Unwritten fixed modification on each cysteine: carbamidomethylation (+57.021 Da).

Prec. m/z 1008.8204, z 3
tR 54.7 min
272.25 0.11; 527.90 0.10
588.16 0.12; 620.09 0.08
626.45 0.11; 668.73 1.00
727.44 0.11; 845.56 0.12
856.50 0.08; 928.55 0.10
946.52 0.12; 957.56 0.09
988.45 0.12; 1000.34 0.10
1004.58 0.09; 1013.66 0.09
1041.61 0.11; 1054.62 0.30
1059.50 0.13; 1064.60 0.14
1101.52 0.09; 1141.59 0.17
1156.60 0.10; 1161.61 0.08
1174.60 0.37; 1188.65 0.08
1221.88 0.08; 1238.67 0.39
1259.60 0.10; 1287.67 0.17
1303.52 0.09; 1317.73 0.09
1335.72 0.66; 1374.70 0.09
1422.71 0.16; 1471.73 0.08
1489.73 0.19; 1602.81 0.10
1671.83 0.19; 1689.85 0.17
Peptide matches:
* SVYHTQETLDISDLSPPSPTETPQEPR | 0.99
Molecular formula: C130H202N34O49
Calculated mass: 3023.4360 Da
Precursor mass error: +1.1 ppm
Explained intensity: 86%
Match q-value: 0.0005
Taxon: Pogona vitticeps
Order not fixed by the main ion series: S1-T8, P23-E25, P26-R27
Peak labels: 668.73 = y12(2+), 1335.72 = y12, 1238.67 = y11, 1174.60 = b10, 1054.62 = y9, 1489.73 = b13, 1671.83 = b15-H2O, 1689.85 = b15, 1141.59 = y10, 1287.67 = b11, 1422.71 = y13, 1059.50 = b9, 588.16 = b10(2+) or b5, 946.52 = b8, 845.56 = b15(2+) or b7, 626.45 = y5, 1041.61 = b9-H2O, 727.44 = y6, 272.25 = y2, 1602.81 = b14, 928.55 = b8-H2O, 1156.60 = b10-H2O, 527.90 = y9(2+), 1259.60 = a11, 1317.73 = y12-H2O, 957.56 = y8, 1374.70 = b12, 856.50 = y7, 1471.73 = b13-H2O, 620.09 = y11(2+)

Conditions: In terms of species, the sample is from Pogona vitticeps. Digestion: trypsin. MS instrument: Orbitrap Fusion Lumos. MS2 resolution: low (0.5 m/z tolerance).